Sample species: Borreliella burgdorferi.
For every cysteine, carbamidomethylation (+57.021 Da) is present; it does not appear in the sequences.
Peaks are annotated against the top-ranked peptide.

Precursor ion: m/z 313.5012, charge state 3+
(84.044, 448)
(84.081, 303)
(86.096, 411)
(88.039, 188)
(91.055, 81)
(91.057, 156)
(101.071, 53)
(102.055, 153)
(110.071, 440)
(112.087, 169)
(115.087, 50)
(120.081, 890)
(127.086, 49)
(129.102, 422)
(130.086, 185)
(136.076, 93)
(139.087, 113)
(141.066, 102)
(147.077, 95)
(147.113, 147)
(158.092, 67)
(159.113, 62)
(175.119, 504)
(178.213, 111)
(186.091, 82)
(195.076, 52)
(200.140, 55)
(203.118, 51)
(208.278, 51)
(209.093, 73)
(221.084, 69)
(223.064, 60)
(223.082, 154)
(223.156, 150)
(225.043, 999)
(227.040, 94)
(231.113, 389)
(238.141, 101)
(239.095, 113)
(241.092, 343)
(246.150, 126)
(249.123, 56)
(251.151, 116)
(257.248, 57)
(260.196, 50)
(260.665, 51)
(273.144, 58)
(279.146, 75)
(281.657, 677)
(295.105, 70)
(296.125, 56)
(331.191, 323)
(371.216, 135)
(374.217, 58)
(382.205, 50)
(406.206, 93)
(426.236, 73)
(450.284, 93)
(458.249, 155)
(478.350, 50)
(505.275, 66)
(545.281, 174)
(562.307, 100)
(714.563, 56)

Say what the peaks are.
175.119: y1 | 505.275: y4 | 331.191: y5^2 | 562.307: b4 | 281.657: b4^2 | 158.092: y1-NH3 | 209.093: b3-NH3^2 | 545.281: b4-NH3 | 273.144: b4-NH3^2 | 84.081: K-NH3 immonium | 112.087: R-NH3 immonium | 136.076: Y immonium

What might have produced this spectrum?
{"NYRKSN(+0.98)R": "90%"}

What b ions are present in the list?
b4.

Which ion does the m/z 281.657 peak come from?
The ion b4^2 accounts for m/z 281.657: the first 4 residues (NYRK), charge 2+.

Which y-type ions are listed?
y1, y4 and y5.